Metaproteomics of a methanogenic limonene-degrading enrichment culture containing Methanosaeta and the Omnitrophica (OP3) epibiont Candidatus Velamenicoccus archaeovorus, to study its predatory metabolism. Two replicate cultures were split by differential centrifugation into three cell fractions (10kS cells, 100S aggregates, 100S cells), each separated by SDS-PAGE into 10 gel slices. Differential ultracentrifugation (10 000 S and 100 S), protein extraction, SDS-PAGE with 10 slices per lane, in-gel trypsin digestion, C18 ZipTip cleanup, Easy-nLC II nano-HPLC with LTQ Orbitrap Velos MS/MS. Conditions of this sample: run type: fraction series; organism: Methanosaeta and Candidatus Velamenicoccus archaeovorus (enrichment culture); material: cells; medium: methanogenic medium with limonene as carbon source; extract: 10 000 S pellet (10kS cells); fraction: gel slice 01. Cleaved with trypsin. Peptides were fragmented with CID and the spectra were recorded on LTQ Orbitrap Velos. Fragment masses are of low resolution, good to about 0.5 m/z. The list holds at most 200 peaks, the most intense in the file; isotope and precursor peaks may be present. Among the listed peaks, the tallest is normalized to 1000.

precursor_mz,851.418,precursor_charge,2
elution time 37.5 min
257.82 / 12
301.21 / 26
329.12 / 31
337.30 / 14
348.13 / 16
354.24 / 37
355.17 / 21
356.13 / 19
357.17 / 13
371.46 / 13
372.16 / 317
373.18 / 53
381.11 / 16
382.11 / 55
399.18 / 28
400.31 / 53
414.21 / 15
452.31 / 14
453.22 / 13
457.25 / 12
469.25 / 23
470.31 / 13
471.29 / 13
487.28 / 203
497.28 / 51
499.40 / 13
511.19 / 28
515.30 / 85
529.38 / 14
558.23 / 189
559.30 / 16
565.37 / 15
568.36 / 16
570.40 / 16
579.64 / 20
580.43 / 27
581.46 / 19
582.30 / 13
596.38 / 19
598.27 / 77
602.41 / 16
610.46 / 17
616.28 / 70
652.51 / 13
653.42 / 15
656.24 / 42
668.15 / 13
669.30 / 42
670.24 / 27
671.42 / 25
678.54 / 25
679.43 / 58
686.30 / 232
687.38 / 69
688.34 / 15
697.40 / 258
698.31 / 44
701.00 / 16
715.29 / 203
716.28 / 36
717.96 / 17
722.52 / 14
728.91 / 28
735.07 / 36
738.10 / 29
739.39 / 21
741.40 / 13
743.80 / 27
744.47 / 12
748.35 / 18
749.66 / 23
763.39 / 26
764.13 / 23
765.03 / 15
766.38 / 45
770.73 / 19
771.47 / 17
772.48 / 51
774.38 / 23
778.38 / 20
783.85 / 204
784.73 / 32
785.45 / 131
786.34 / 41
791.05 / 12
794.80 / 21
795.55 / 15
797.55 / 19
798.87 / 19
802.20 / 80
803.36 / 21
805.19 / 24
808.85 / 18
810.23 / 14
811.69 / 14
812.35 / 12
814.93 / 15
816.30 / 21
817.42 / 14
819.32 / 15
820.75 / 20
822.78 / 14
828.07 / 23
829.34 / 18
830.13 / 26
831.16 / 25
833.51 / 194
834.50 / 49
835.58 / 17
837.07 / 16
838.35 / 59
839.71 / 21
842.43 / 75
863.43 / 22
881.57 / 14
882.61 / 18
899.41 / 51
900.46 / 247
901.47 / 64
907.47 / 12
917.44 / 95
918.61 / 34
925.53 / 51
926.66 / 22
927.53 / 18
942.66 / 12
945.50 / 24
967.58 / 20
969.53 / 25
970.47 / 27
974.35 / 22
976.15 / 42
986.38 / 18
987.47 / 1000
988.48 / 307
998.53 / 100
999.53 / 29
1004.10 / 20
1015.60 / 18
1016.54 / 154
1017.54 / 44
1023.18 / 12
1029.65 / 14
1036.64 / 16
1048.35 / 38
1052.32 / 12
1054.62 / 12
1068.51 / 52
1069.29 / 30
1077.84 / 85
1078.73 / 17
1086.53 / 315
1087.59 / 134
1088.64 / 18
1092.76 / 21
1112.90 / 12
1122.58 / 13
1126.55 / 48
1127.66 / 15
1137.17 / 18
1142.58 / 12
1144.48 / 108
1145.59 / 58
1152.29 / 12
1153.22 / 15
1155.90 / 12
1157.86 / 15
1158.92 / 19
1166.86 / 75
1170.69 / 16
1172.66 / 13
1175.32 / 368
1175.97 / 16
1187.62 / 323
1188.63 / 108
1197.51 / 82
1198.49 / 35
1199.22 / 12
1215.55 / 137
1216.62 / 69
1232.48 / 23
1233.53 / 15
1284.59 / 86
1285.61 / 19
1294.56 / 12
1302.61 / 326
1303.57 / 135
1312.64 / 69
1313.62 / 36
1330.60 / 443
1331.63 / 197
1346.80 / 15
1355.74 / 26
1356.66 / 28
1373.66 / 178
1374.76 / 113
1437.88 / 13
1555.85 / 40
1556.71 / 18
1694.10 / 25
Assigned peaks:
mz,ion
372.16,y3
487.28,y4
558.23,y5
686.30,y6
785.45,y7
900.46,y8
987.47,y9
1086.53,y10
1187.62,y11
1302.61,y12
1373.66,y13
329.12,b4
400.31,b5
515.30,b6
616.28,b7
715.29,b8
917.44,b10
1016.54,b11
1144.48,b12
1215.55,b13
1330.60,b14
1555.85,b16
354.24,y3-H2O
469.25,y4-H2O
669.30,y6-NH3
969.53,y9-H2O
970.47,y9-NH3
1068.51,y10-H2O
1284.59,y12-H2O
1356.66,y13-NH3
382.11,b5-H2O
497.28,b6-H2O
598.27,b7-H2O
697.40,b8-H2O
899.41,b10-H2O
998.53,b11-H2O
1126.55,b12-H2O
1197.51,b13-H2O
1312.64,b14-H2O
301.21,a4
774.38,a9
842.43,precursor-H2O++
373.18,y3 iso1
559.30,y5 iso1
698.31,b8-H2O iso1
716.28,b8 iso1
786.34,y7 iso1
901.47,y8 iso1
918.61,b10 iso1
988.48,y9 iso1
999.53,b11-H2O iso1
1017.54,b11 iso1
1087.59,y10 iso1
1127.66,b12-H2O iso1
1145.59,b12 iso1
1188.63,y11 iso1
1216.62,b13 iso1
1303.57,y12 iso1
1331.63,b14 iso1
1374.76,y13 iso1
1556.71,b16 iso1
Peptide call: TGGLADTVSDVQADPQK
Confidence in the match: very strong
Modifications: none
Chemical formula: C70H116N20O29
Calculated monoisotopic mass: 1700.8217 Da
Intensity explained: 67%